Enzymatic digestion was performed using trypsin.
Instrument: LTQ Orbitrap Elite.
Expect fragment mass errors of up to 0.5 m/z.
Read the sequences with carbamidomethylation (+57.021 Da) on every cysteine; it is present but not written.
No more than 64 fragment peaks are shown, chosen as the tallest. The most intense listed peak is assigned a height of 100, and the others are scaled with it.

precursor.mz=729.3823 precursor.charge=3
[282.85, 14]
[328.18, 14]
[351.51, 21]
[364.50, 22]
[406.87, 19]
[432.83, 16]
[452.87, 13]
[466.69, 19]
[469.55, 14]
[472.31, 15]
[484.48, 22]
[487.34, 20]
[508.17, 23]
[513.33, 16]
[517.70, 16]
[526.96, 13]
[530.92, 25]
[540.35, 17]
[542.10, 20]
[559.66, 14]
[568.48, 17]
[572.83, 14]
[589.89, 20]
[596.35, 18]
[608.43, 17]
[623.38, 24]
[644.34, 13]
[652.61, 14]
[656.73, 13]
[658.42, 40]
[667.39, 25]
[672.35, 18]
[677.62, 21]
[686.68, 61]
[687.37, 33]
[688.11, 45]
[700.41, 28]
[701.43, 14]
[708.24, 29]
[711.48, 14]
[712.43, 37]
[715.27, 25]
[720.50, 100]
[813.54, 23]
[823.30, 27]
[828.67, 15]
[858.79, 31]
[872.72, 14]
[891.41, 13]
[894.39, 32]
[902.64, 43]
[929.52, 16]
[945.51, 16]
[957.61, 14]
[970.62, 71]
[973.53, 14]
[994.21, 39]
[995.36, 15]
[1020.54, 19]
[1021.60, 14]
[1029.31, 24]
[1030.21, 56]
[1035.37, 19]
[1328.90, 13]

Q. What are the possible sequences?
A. KAEAAASALVDADADLEERLK
Estimated probability: 99%

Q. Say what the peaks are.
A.
m/z 902.64: y7
m/z 994.21: y19 2+
m/z 687.37: y12 2+
m/z 894.39: y17 2+
m/z 858.79: y16 2+
m/z 700.41: b8 or b15 2+
m/z 823.30: y15 2+
m/z 813.54: b9
m/z 487.34: y8 2+
m/z 1020.54: b20 2+ or y20-H2O 2+
m/z 929.52: y18 2+
m/z 973.53: y8
m/z 572.83: y16 3+

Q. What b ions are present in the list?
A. b9.

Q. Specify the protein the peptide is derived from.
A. Charged multivesicular body protein 2A (CHMP2A, A0A8C0R9T3), residues 197 to 217.

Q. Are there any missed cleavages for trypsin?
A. Yes; the enzyme missed 2, after K1 and R19.

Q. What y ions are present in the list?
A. y7, y8, y12, y15, y16, y17, y18 and y19.